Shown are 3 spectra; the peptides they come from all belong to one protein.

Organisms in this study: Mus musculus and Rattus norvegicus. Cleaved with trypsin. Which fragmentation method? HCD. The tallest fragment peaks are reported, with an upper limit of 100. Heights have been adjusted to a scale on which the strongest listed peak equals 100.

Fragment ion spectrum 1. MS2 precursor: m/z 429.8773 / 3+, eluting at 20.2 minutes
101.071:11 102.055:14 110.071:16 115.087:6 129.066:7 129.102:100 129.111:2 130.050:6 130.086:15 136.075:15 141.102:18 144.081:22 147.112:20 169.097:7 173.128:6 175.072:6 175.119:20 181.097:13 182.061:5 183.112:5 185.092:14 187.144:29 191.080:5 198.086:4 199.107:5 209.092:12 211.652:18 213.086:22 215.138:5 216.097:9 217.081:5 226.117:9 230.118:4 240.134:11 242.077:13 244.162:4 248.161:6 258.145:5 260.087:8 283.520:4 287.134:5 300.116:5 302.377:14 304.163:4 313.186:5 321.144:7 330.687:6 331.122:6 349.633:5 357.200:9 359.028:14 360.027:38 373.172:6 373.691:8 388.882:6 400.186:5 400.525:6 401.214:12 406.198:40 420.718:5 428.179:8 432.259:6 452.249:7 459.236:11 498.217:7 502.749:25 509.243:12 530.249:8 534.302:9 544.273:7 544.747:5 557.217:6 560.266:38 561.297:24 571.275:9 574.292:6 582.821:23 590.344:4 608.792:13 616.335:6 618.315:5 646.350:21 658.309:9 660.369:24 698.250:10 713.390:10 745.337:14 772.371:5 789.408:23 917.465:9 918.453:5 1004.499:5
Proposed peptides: {"APDSGAEVEREK": 0.99}
Assigned peaks:
y1 +K 147.112
y3 +RE 432.259
y4 +E 561.297
y5 +V 660.369
y5²⁺ 330.687
y6 +E 789.408
y8 +GA 917.465
y8²⁺ 459.236
y9 +S 1004.499
y9²⁺ 502.749
y10²⁺ +D 560.266
y11²⁺ +P 608.792
y11³⁺ 406.198
b2 +AP 169.097
b5 +DSG 428.179
y1-H2O 129.102
y1-NH3 130.086
y2-H2O 258.145
y4-NH3 544.273
a2 141.102
a5 400.186
int(SGA-H2O) 198.086
int(SGA) 216.097
int(DSG-H2O) 242.077
int(DSG) 260.087
int(PDS) 300.116
int(DSGA) 331.122
int(PDSGAE) 557.217
immonium E 102.055
immonium R 129.111

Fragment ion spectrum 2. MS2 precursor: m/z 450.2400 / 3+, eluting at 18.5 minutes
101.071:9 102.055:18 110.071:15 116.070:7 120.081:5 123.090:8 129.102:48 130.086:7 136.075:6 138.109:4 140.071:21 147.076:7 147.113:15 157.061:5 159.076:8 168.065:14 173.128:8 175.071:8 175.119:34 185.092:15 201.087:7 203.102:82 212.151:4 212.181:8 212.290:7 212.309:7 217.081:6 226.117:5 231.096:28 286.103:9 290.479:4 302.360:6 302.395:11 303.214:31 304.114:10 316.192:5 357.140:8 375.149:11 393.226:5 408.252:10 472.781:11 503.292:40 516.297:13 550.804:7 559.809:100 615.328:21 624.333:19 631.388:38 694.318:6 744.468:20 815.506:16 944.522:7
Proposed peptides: {"TESSEALKAEKR": 0.99}
Assigned peaks:
y1 +R 175.119
y2 +K 303.214
y4 +AE 503.292
y5 +K 631.388
y5²⁺ 316.192
y6 +L 744.468
y7 +A 815.506
y7²⁺ 408.252
y8²⁺ +E 472.781
y9²⁺ +S 516.297
y10²⁺ +S 559.809
y11²⁺ +E 624.333
b2 +TE 231.096
y10-H2O²⁺ 550.804
y11-H2O²⁺ 615.328
a2 203.102
int(SS-CO) 147.076
int(SS-H2O) 157.061
int(SS) 175.071
int(EA) 201.087
int(ES) 217.081
int(ESS-H2O) 286.103
int(ESS) 304.114
int(SSEA) 375.149
immonium E 102.055

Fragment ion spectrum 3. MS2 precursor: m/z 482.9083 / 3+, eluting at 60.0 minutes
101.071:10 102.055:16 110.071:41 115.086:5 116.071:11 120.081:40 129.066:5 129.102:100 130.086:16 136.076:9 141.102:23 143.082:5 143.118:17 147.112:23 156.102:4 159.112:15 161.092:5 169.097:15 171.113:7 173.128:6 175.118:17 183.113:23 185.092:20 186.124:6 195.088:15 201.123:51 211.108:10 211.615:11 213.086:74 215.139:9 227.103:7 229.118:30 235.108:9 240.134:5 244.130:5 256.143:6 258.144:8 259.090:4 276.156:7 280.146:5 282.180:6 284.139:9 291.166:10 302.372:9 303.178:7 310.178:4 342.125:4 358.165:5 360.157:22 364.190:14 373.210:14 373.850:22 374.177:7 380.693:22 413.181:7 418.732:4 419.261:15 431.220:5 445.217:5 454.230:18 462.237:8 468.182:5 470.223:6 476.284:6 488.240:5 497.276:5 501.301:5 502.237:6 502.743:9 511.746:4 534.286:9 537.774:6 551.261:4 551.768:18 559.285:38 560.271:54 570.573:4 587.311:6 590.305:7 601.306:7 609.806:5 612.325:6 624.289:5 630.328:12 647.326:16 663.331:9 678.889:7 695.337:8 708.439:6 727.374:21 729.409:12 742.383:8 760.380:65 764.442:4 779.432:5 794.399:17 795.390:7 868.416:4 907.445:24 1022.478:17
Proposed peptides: {"EVVPDFPEDKGSK": 0.99}
Assigned peaks:
y1 +K 147.112
y3 +GS 291.166
y4 +K 419.261
y5 +D 534.286
y6 +E 663.331
y7 +P 760.380
y7²⁺ 380.693
y8 +F 907.445
y8²⁺ 454.230
y9 +D 1022.478
y9²⁺ 511.746
y10²⁺ +P 560.271
y10³⁺ 373.850
y11²⁺ +V 609.806
b2 +EV 229.118
y1-H2O 129.102
y1-NH3 130.086
y7-H2O 742.383
y8-H2O²⁺ 445.217
y9-H2O²⁺ 502.743
y10-H2O²⁺ 551.261
b2-H2O 211.108
b3-H2O 310.178
a1 102.055
a2 201.123
int(PED) 342.125
int(PDF) 360.157
int(PEDK) 470.223
immonium F 120.081
y10³⁺ iso1 374.177

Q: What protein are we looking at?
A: Microtubule-associated protein 1A (Map1a, Q9QYR6, Mus musculus).